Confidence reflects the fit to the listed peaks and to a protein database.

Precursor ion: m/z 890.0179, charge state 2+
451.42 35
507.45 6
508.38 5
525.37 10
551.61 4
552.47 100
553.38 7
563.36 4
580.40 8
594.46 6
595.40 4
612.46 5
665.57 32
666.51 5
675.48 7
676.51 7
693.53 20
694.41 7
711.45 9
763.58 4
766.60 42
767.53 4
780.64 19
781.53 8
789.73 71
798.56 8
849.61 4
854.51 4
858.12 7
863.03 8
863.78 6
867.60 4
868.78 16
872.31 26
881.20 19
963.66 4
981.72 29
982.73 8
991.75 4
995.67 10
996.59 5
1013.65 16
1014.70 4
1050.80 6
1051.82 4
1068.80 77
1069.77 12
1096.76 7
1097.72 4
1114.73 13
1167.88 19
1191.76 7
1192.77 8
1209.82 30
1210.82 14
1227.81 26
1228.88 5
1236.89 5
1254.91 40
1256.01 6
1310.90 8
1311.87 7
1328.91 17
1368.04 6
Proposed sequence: NSPLLSVSSQTITK(+304.21)
Certainty: high, 99%
Modified residues: a TMTpro tag on K14
Chemical formula: C71[13C]7H136N18[15N]2O26
Theoretical neutral mass: 1778.0110 Da
Organism: Homo sapiens
Fragment assignments: 552.47 is y2, 1068.80 is y7, 789.73 is y12^2+, 766.60 is y4, 1254.91 is y9, 451.42 is y1, 665.57 is y3, 1209.82 is b12-H2O, 981.72 is y6, 1227.81 is b12, 693.53 is b7-H2O, 1167.88 is y8, 780.64 is b8-H2O or y12-H2O^2+, 881.20 is parent-H2O^2+, 1328.91 is b13, 1013.65 is b10, 1210.82 is b12-H2O isotope, 1114.73 is b11, 1069.77 is y7 isotope, 525.37 is b5, 995.67 is b10-H2O, 711.45 is b7, 798.56 is b8, 982.73 is y6 isotope, 1310.90 is b13-H2O, 553.38 is y2 isotope, 1096.76 is b11-H2O, 507.45 is b5-H2O, 1368.04 is y10, 594.46 is b6-H2O, 1050.80 is y7-H2O, 1256.01 is y9 isotope, 612.46 is b6, 666.51 is y3 isotope, 1228.88 is b12 isotope, 1236.89 is y9-H2O, 767.53 is y4 isotope, 1051.82 is y7-H2O isotope, 963.66 is y6-H2O, 1014.70 is b10 isotope, 867.60 is b9-H2O

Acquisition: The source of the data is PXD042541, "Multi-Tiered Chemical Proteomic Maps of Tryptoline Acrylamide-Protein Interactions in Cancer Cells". Sample source (organism): Homo sapiens. The proteins were cleaved with trypsin. Spectra were acquired by CID fragmentation. Expect fragment mass errors of up to 0.5 m/z.